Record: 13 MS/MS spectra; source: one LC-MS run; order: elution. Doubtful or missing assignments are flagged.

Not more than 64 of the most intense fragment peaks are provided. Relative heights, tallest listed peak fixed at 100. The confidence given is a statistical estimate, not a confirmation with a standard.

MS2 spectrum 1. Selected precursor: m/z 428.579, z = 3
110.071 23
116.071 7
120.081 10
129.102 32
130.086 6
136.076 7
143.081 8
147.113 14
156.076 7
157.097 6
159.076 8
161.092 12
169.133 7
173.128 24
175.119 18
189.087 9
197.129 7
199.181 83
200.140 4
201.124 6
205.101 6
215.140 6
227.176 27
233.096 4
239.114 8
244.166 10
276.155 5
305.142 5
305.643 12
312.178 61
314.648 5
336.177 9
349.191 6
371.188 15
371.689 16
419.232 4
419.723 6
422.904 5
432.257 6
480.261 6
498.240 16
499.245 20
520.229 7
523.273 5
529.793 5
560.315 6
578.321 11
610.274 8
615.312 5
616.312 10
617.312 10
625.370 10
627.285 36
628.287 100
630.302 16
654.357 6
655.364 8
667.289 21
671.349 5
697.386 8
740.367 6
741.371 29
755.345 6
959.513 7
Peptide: KPVYVHQISGR (strong, 90%)
Modifications: none
Monoisotopic mass: 1282.7146 Da
Backbone bonds with an ion: 7 of 10
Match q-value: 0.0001
Assignments:
110.07	imm(H)
136.08	imm(Y)
175.12	y1
349.19	y6++
422.90	prec-NH3+++
432.26	y4
480.26	y8++
529.79	y9++
560.32	y5
578.32	y10++
697.39	y6
959.51	y8

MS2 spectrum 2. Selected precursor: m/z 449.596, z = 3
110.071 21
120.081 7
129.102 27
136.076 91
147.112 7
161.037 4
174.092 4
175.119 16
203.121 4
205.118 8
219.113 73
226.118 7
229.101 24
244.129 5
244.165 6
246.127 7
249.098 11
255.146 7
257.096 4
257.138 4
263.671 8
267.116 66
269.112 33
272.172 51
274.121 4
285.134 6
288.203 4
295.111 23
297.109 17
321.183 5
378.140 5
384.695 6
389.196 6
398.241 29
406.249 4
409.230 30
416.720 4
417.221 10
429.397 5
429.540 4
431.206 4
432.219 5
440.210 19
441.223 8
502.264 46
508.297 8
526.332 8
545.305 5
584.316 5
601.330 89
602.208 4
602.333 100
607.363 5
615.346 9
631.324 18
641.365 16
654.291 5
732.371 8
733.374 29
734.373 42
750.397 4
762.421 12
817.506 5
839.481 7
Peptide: C(cam)LQKPLVVPHR (strong, 85%)
Modifications: carbamidomethylation on C1
Monoisotopic mass: 1345.7653 Da
Backbone bonds with an ion: 6 of 10
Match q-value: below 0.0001
Assignments:
110.07	imm(H)
175.12	y1
205.12	y3++
246.13	a2
274.12	b2
409.23	y3
508.30	y4
607.36	y5
817.51	y7
839.48	b7

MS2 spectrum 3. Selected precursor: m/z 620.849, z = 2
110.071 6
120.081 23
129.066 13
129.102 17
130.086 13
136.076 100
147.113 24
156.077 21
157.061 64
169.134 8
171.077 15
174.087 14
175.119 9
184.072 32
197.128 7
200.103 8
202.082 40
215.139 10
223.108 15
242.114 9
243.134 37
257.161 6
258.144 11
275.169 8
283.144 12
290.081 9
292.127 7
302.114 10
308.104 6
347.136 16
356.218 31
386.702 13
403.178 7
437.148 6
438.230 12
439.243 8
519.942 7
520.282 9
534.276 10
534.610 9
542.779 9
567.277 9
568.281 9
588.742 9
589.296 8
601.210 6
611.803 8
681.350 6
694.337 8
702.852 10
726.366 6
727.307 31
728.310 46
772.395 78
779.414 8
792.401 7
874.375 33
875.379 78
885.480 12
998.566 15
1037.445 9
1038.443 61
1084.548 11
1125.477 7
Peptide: IEIIPNKEER (strong, 90%)
Modifications: none
Monoisotopic mass: 1239.6823 Da
Backbone bonds with an ion: 4 of 9
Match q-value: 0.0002
Assignments:
175.12	y1
215.14	a2
243.13	b2
356.22	b3
386.70	y6++
772.40	y6
885.48	y7
998.57	y8

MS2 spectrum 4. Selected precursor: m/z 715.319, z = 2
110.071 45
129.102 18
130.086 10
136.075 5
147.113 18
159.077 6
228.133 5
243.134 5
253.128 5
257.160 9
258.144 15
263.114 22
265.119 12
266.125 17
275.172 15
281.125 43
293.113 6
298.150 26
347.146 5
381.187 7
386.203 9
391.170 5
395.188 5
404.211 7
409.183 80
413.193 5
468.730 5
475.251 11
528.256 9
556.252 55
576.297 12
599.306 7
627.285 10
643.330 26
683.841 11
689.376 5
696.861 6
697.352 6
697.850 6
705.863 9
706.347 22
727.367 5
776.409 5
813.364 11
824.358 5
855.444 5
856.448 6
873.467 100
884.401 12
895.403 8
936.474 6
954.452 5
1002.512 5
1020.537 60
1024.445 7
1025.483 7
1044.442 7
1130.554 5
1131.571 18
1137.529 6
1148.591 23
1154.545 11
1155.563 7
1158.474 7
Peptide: SAINC(cam)AWTM(ox)MTK (weak, 50%) / SAINC(cam)AWTMM(ox)TK (weak, 40%)
Assignments under the best match:
129.10	y1-H2O
130.09	y1-NH3
147.11	y1
159.08	b2
386.20	b4
627.29	y5
813.36	y6
884.40	y7
1044.44	y8
1158.47	y9

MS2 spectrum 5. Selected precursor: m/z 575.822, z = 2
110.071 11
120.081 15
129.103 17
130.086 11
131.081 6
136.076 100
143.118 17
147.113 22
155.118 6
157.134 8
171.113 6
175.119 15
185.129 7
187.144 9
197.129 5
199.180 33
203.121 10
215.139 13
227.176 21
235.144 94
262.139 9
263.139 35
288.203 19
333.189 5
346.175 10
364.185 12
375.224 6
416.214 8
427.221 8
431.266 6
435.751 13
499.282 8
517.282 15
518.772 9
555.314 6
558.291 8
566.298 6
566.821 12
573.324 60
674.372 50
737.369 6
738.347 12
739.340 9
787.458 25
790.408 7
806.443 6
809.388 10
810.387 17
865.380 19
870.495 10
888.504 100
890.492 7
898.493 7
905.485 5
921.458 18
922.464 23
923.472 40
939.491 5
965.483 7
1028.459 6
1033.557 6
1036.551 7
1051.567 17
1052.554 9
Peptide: VYTLTPTLDK (very strong, 99%)
Modifications: none
Monoisotopic mass: 1149.6281 Da
Backbone bonds with an ion: 8 of 9
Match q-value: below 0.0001
Assignments:
129.10	y1-H2O
130.09	y1-NH3
136.08	imm(Y)
147.11	y1
187.14	int TL-CO
197.13	int TL-H2O
215.14	int TL
235.14	a2
262.14	y2
263.14	b2
346.18	b3-H2O
364.19	b3
375.22	y3
427.22	int PTLD
435.75	y8-H2O++
517.28	y9-H2O++
555.31	y5-H2O
566.82	prec-H2O++
573.32	y5
674.37	y6
787.46	y7
870.50	y8-H2O
888.50	y8
1033.56	y9-H2O
1051.57	y9

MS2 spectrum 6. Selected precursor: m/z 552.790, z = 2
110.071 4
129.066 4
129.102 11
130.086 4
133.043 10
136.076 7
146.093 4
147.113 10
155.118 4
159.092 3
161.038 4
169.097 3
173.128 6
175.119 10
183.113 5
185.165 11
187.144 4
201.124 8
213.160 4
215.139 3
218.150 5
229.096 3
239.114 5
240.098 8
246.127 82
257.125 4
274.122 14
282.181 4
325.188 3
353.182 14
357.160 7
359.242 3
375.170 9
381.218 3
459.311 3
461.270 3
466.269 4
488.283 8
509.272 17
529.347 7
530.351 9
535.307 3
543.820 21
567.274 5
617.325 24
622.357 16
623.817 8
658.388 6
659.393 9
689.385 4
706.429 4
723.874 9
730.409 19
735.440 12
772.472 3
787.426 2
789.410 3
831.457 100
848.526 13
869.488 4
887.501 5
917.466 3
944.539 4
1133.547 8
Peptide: C(cam)ITIEEAIR (very strong, 99%)
Modifications: carbamidomethylation on C1
Monoisotopic mass: 1103.5645 Da
Backbone bonds with an ion: 7 of 8
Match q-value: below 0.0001
Assignments:
133.04	a1
175.12	y1
187.14	int IT-CO
215.14	int IT
246.13	a2
274.12	b2
357.16	b3-H2O
359.24	y3
375.17	b3
488.28	y4
617.33	y5
730.41	y6
831.46	y7
944.54	y8

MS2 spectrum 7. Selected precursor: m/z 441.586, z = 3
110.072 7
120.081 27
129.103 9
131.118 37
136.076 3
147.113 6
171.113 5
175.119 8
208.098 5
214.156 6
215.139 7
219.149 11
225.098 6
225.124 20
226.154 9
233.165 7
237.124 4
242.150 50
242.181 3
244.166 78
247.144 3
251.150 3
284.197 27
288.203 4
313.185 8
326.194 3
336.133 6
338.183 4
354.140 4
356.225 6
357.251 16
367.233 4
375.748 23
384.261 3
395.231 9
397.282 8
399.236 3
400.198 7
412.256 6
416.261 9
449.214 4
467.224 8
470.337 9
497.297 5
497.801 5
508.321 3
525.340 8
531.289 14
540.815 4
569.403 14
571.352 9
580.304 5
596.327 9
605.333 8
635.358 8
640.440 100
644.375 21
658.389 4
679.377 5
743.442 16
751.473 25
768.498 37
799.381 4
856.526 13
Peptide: LESHLVLDQLR (very strong, 99%)
Modifications: none
Monoisotopic mass: 1321.7354 Da
Backbone bonds with an ion: 10 of 10
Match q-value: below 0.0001
Assignments:
110.07	imm(H)
175.12	y1
215.14	a2
225.12	b2-H2O
288.20	y2
336.13	int ESH-H2O
338.18	int SHL
354.14	int ESH
399.24	y3-NH3
416.26	y3
449.21	b4-H2O
467.22	b4
497.30	y8++
497.80	y8++ isotope
531.29	y4
540.82	y9++
580.30	b5
596.33	y10-H2O++
605.33	y10++
644.38	y5
679.38	b6
743.44	y6
856.53	y7
Probably mixed in: LIGQLLPK, 2+, precursor 441.29. Ions: y1 147.11, y2 244.17, b3 284.20, y3 357.25, b4 412.26, y4 470.34, b5 525.34, y7 768.50

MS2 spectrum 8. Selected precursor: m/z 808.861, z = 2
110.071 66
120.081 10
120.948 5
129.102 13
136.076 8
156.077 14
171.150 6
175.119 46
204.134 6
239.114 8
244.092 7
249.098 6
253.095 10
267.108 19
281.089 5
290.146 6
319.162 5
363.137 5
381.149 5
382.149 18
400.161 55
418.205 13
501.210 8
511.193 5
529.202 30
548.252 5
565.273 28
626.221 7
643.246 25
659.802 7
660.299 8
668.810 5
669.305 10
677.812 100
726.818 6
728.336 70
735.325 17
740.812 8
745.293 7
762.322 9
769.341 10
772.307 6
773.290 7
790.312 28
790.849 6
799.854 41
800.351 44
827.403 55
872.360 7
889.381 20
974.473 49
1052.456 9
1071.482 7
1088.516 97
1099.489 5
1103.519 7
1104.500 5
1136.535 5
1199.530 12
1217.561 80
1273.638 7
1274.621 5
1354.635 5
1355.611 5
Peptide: FDHENFVYFQDR (very strong, 99%)
Modifications: none
Monoisotopic mass: 1615.7056 Da
Backbone bonds with an ion: 11 of 11
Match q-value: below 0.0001
Assignments:
110.07	imm(H)
120.08	imm(F)
136.08	imm(Y)
175.12	y1
239.11	int HE-CO
244.09	int EN
249.10	int HE-H2O
253.10	int DH
267.11	int HE
290.15	y2
381.15	int HEN
382.15	b3-H2O
400.16	b3
418.21	y3
501.21	a4
511.19	b4-H2O
529.20	b4
565.27	y4
626.22	b5-NH3
643.25	b5
668.81	y10-H2O++
669.31	y10-NH3++
677.81	y10++
726.82	y11-NH3++
728.34	y5
735.33	y11++
762.32	a6
772.31	b6-H2O
773.29	b6-NH3
790.31	b6
799.85	prec-H2O++
800.35	prec-NH3++
827.40	y6
872.36	b7-NH3
889.38	b7
974.47	y7
1052.46	b8
1071.48	y8-NH3
1088.52	y8
1217.56	y9

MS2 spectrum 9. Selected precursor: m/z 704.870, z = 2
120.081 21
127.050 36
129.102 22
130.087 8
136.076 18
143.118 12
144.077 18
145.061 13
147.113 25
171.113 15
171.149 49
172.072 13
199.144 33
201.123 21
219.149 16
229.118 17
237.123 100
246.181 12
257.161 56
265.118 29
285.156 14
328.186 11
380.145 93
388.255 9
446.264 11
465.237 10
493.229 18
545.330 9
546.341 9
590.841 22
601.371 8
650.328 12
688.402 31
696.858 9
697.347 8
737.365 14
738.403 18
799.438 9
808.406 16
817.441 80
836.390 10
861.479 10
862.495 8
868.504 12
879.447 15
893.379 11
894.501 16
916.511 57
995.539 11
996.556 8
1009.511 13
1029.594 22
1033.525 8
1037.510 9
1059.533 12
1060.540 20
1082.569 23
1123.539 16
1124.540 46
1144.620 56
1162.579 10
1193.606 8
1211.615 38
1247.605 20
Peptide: TYDLVESNVQLK (very strong, 99%)
Modifications: none
Monoisotopic mass: 1407.7246 Da
Backbone bonds with an ion: 8 of 11
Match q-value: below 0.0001
Assignments:
129.10	y1-H2O
130.09	y1-NH3
136.08	imm(Y)
147.11	y1
201.12	int DL-CO
229.12	int DL
237.12	a2
265.12	b2
328.19	int DLV
380.15	b3
388.26	y3
465.24	a4
493.23	b4
601.37	y5
688.40	y6
799.44	y7-H2O
817.44	y7
916.51	y8
1029.59	y9
1144.62	y10

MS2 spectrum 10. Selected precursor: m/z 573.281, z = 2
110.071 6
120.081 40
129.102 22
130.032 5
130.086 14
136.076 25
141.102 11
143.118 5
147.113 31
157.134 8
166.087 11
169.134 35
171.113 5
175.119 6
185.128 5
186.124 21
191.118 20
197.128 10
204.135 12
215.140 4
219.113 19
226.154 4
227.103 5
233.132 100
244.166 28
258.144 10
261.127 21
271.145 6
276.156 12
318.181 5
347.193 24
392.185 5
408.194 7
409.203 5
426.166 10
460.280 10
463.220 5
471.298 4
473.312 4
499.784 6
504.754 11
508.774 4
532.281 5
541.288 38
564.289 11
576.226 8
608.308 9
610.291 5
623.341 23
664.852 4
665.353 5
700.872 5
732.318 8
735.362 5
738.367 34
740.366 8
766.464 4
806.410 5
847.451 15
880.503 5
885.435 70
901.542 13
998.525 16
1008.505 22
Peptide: M(ox)LFDYLAEK (very strong, 99%)
Modifications: oxidation on M1
Monoisotopic mass: 1144.5474 Da
Backbone bonds with an ion: 8 of 8
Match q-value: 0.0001
Assignments:
120.08	imm(F)
129.10	y1-H2O
130.09	y1-NH3
136.08	imm(Y)
147.11	y1
157.13	int LA-CO
185.13	int LA
197.13	b2-CH4SO
233.13	a2
258.14	y2-H2O
261.13	b2
276.16	y2
347.19	y3
392.19	int DYL
408.19	b3
426.17	int FDY
460.28	y4
463.22	int DYLA
623.34	y5
738.37	y6
806.41	b7-CH4SO
885.44	y7
998.53	y8

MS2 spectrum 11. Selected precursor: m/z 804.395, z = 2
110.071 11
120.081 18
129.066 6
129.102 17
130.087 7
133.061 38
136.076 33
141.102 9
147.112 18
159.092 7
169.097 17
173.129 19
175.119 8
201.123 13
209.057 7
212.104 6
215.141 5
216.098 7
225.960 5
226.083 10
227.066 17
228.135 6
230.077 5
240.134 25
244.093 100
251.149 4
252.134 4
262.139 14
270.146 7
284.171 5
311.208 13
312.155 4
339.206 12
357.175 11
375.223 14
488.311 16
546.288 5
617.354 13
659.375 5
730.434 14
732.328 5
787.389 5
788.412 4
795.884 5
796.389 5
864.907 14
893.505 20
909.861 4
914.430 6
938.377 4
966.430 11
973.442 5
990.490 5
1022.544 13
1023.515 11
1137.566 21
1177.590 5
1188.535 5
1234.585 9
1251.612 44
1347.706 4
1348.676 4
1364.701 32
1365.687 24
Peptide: DQLNDEYLELLDK (very strong, 99%)
Modifications: none
Monoisotopic mass: 1606.7726 Da
Backbone bonds with an ion: 11 of 12
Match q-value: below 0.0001
Assignments:
129.10	y1-H2O
130.09	y1-NH3
136.08	imm(Y)
147.11	y1
216.10	a2
226.08	b2-H2O
227.07	b2-NH3
228.14	int LN
230.08	int ND
244.09	b2
262.14	y2
357.18	b3
375.22	y3
488.31	y4
617.35	y5
730.43	y6
795.88	prec-NH3++
796.39	prec-NH3++ isotope
893.51	y7
973.44	b8-H2O
1022.54	y8
1137.57	y9
1234.59	y10-NH3
1251.61	y10
1364.70	y11

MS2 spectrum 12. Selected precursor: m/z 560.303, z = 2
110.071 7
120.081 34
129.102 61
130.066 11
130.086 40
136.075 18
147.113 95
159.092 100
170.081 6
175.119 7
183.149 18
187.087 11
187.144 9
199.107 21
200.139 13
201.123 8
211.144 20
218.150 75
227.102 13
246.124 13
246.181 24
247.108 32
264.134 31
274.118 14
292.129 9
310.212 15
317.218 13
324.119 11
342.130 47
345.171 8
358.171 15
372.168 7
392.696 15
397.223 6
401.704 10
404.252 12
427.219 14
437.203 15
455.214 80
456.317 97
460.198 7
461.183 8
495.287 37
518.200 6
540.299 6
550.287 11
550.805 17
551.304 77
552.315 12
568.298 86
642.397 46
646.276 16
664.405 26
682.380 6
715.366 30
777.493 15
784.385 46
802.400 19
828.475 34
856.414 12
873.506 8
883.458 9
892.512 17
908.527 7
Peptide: QYWWPLVK (very strong, 99%)
Modifications: none
Monoisotopic mass: 1118.5913 Da
Backbone bonds with an ion: 5 of 7
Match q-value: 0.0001
Assignments:
129.10	y1-H2O
130.09	y1-NH3
136.08	imm(Y)
147.11	y1
159.09	imm(W)
246.18	y2
264.13	a2
274.12	b2-H2O
292.13	b2
310.21	int PLV
397.22	int WPL
456.32	y4
460.20	b3-H2O
461.18	b3-NH3
642.40	y5
646.28	b4-H2O
828.48	y6
856.41	b6-H2O

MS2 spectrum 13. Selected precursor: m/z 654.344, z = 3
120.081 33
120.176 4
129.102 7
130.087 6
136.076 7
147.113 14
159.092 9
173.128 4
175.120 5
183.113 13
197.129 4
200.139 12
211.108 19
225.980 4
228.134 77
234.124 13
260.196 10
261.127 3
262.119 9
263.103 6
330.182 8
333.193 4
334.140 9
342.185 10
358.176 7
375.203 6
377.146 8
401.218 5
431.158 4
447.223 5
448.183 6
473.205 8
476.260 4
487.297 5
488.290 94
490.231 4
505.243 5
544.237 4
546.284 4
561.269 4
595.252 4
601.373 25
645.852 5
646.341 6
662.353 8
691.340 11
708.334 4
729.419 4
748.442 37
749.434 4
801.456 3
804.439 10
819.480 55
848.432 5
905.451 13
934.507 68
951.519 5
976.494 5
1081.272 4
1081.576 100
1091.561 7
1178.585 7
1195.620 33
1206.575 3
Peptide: LM(ox)IIIEAANAGWDTLWK (strong, 90%)
Modifications: oxidation on M2
Monoisotopic mass: 1960.0128 Da
Backbone bonds with an ion: 9 of 16
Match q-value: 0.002
Assignments:
129.10	y1-H2O
130.09	y1-NH3
147.11	y1
159.09	imm(W)
197.13	b2-CH4SO
261.13	b2
333.19	y2
487.30	b4
662.35	y5
729.42	b6
848.43	y6
905.45	y7
976.49	y8

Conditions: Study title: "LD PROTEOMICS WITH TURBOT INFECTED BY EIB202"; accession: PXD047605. Organism of origin: Scophthalmus maximus. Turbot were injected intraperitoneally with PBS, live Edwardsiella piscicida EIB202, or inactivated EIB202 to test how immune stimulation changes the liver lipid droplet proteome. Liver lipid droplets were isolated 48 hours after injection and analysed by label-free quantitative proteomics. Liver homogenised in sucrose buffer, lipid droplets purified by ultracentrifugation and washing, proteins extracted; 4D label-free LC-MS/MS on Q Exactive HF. Recorded for this sample: material: liver lipid droplets; time: 48 hours post-injection; treatment: PBS injection (control). Digested with trypsin. Recorded with HCD fragmentation (instrument: Q Exactive HF).